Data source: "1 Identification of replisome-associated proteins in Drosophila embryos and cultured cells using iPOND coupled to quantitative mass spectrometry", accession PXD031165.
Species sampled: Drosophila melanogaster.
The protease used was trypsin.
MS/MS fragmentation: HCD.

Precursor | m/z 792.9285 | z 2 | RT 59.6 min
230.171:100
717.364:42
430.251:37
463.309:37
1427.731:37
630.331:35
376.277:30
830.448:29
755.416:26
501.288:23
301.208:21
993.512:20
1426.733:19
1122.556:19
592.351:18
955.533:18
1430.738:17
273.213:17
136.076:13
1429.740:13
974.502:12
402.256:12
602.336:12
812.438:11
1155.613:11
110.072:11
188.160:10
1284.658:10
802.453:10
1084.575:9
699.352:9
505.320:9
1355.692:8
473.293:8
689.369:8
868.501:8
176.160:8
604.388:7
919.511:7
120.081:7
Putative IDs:
* [TMT6plex]-AEAESLYQ[Deamidated]SK[TMT6plex] | 0.99
Modified residues: a TMT 6/10/11-plex tag on the N-terminus, deamidation on Q8 and a TMT 6/10/11-plex tag on K10; Formula: C64[13C]8H115N13[15N]2O24; Calculated monoisotopic mass: 1583.8448 Da; Precursor error: -1.5 ppm; Matched intensity: 78%; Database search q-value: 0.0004; Protein: Keratin, type II cytoskeletal 1 (KRT1, P04264); Location: 367-376
Ions assigned: 136.08: imm(Y); 230.17: tag ion; 273.21: a1; 301.21: b1; 376.28: y1; 402.26: a2; 430.25: b2; 463.31: y2; 473.29: a3; 501.29: b3; 592.35: y3; 602.34: a4; 630.33: b4; 689.37: a5; 699.35: b5-H2O; 717.36: b5; 755.42: y4; 802.45: a6; 812.44: b6-H2O; 830.45: b6; 868.50: y5; 955.53: y6; 993.51: b7; 1084.58: y7; 1122.56: b8; 1155.61: y8; 1284.66: y9